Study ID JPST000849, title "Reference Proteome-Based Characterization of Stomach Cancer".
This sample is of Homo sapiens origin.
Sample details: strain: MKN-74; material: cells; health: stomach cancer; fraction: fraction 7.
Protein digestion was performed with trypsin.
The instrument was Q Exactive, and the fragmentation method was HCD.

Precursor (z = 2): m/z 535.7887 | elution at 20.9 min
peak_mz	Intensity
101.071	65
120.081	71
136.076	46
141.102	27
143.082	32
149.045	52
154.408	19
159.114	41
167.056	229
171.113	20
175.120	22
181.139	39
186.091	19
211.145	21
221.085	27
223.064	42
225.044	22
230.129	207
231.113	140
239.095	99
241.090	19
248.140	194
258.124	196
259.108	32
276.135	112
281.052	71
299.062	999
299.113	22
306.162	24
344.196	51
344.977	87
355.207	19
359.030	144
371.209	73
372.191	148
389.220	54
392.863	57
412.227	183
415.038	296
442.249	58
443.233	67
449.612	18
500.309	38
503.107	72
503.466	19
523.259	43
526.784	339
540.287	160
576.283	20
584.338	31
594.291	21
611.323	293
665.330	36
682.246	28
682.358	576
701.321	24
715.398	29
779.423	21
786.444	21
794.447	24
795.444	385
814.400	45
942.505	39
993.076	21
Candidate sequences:
  QFIAAQGSSR[Label:13C(6)]: 0.99
Modifications: a heavy SILAC label on R10; Molecular formula: C39[13C]6H73N15O15; Calculated monoisotopic mass: 1069.5612 Da; Precursor error: +1.6 ppm; Share of listed intensity explained: 51%; Cleavages seen: 8 of 9; Taxon: Homo sapiens; Observed mass: 1069.563 Da; Stretches of unproven order: none
Peak assignments: a1 101.071, immonium F 120.081, int(AA) 143.082, y1 181.139, a2 248.140, b2-H2O 258.124, b2-NH3 259.108, b2 276.135, y6^2 306.162, y3 355.207, b3-H2O 371.209, b3-NH3 372.191, b3 389.220, y4 412.227, b4-H2O 442.249, b4-NH3 443.233, y5-NH3 523.259, p-H2O^2 526.784, y5 540.287, y6-NH3 594.291, y6 611.323, y7-NH3 665.330, y7 682.358, y8 795.444, y9 942.505